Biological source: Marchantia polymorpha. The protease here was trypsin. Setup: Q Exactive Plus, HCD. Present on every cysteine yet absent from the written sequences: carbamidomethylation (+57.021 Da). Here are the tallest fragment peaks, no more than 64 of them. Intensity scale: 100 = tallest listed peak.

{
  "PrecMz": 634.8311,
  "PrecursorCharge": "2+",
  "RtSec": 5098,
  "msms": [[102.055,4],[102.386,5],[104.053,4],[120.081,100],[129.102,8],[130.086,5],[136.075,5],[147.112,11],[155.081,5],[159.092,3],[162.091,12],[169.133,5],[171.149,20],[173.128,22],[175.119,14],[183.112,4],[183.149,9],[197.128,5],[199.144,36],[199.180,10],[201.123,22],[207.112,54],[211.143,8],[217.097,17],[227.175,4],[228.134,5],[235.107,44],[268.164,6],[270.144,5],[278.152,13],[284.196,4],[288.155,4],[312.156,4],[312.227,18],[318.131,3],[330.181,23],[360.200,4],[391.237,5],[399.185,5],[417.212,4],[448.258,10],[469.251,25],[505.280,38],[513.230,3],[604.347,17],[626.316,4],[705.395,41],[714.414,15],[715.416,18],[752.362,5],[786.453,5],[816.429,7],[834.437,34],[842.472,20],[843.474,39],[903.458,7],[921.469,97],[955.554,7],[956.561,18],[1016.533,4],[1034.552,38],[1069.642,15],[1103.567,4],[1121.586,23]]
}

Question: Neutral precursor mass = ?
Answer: 1267.648 Da; that is (m/z − 1.00728) times 2.

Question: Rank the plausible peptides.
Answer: FSLSETVGGLMK, almost certain, 99%

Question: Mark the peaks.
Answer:
102.055  imm E
104.053  imm M
120.081  imm F
129.102  y1-H2O
130.086  y1-NH3
147.112  y1
173.128  internal SL-CO
183.112  internal SL-H2O
201.123  internal SL
207.112  a2
217.097  b2-H2O
228.134  internal GGL
235.107  b2
270.144  internal SLS-H2O
278.152  y2
288.155  internal SLS
318.131  internal SET
330.181  b3-H2O
391.237  y3
417.212  b4-H2O
448.258  y4
505.280  y5
604.347  y6
626.316  precursor-NH3²⁺
705.395  y7
816.429  y8-H2O
834.437  y8
903.458  y9-H2O
921.469  y9
1016.533  y10-H2O
1034.552  y10
1103.567  y11-H2O
1121.586  y11

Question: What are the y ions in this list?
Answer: y1, y2, y3, y4, y5, y6, y7, y8, y9, y10 and y11.

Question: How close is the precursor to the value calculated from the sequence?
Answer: Theory gives m/z 634.8314; the error is then -0.5 ppm.

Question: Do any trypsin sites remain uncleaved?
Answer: None were missed.

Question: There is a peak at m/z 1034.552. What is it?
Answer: m/z: 1034.552 | Ion: y10 | Description: the last 10 residues (LSETVGGLMK), charge 1+